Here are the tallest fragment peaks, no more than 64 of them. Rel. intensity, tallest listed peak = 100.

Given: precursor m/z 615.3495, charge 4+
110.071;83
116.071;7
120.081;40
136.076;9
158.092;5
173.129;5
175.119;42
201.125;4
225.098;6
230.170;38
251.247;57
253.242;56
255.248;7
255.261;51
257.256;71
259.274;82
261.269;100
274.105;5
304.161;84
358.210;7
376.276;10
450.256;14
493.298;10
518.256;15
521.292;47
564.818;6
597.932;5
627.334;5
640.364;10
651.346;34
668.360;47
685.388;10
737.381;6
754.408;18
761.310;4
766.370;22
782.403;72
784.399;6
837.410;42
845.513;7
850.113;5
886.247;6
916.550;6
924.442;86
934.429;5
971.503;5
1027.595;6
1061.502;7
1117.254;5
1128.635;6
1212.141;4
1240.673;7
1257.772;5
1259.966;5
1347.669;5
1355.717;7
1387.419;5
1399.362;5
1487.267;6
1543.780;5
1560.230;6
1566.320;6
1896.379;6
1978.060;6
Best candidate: (+229.16)-K(+229.16)EEAPDINK(+229.16)LDVDER (0.90)
Calculated mass: 2457.3684 Da
Mass error: +0.2 ppm
Explained intensity: 15%
Backbone bonds with an ion: 6 of 14
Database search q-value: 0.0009
Source protein: peptidylprolyl isomerase (MGAL_10B054611, A0A8B6D5D3)
Organism: Mytilus galloprovincialis
Neutral mass: 2457.369 Da
Explained peaks: 304.16 [y2+] | 175.12 [y1+] | 230.17 [tag ion] | 518.26 [y4+] | 845.51 [b3+] | 1128.64 [b6+] | 916.55 [b4+] | 564.82 [b6++] | 158.09 [y1-NH3+]
Likely interfering peptide: (+229.16)-GYAFNHSADFETVR, charge 3, m/z 614.97; its peaks: 450.26 [b2+] | 521.29 [b3+] | 651.35 [y5+] | 668.36 [b4+] | 766.37 [y6+] | 782.40 [b5+] | 837.41 [y7+] | 924.44 [y8+] | 1061.50 [y9+]

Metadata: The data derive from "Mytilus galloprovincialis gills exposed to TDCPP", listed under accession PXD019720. Sample origin: Mytilus galloprovincialis. Conditions of this sample: run type: fraction series; material: gills; mixed conditions: control, solvent control (acetone) and TDCPP 10 µg/L at 7 and 28 days; extract: high pH reversed-phase peptide fraction; fraction: fraction 3. The protease here was trypsin. Acquisition instrument: LTQ Orbitrap Elite.